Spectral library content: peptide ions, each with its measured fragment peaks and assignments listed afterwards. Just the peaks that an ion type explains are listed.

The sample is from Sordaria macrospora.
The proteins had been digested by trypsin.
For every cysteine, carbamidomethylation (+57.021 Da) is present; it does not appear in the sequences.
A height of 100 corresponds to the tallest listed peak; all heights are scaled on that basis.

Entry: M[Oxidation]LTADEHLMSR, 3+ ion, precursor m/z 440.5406
102.055=9% [imm E]|104.053=13% [imm M]|110.071=60% [imm H]|145.097=22% [internal TA-CO]|173.092=15% [internal TA]|175.119=32% [y1]
187.144=6% [internal LT-CO]|197.129=16% [b2-CH4SO]|215.139=6% [internal LT]|223.155=8% [internal HL-CO]|233.131=53% [a2]|245.127=9% [y2-NH3]
249.098=13% [internal EH-H2O]|251.151=16% [internal HL]|261.127=12% [b2]|262.151=22% [y2]|267.109=9% [internal EH]|288.119=8% [internal TAD]
322.171=25% [y5^2+]|393.192=58% [y3]|419.209=16% [precursor-CH4SO^3+]|444.206=24% [y7^2+]|484.241=12% [b5-CH4SO]|506.276=100% [y4]
521.241=10% [y9-H2O^2+]|530.249=37% [y9^2+]|613.280=11% [b6-CH4SO]|643.335=31% [y5]|754.364=41% [y6-H2O]|772.376=42% [y6]
887.404=35% [y7]|958.434=58% [y8]
ID confidence: very strong, 99%

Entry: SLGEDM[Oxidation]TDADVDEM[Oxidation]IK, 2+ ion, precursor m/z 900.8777
129.102=16% [y1-H2O]|130.086=6% [y1-NH3]|147.112=15% [y1]|159.076=5% [internal GE-CO]|173.128=79% [a2]|187.072=25% [internal GE]
201.123=51% [b2]|217.082=7% [internal TD]|258.145=30% [b3]|260.197=13% [y2]|263.069=20% [internal DM[Oxidation]]|302.098=29% [internal GED]
374.101=4% [internal EDM[Oxidation]-H2O]|392.113=9% [internal EDM[Oxidation]]|403.143=6% [internal TDAD]|407.234=17% [y3]|472.279=14% [y4-CH4SO]|479.145=6% [internal DM[Oxidation]TD]
484.200=12% [b5-H2O]|502.214=8% [b5]|536.275=32% [y4]|587.303=15% [y5-CH4SO]|641.273=5% [y11-H2O^2+]|651.300=57% [y5]
686.375=5% [y6-CH4SO]|750.373=39% [y6]|791.815=5% [y14-H2O^2+]|865.395=73% [y7]|872.436=27% [y8-CH4SO]|936.436=76% [y8]
987.458=30% [y9-CH4SO]|1033.371=6% [b10-H2O]|1051.457=94% [y9]|1088.513=38% [y10-CH4SO]|1134.498=25% [y10-H2O]|1152.504=100% [y10]
1235.544=26% [y11-CH4SO]|1299.540=18% [y11]|1350.580=45% [y12-CH4SO]|1396.552=6% [y12-H2O]|1414.565=36% [y12]|1600.637=11% [y14]
ID confidence: very strong, 99%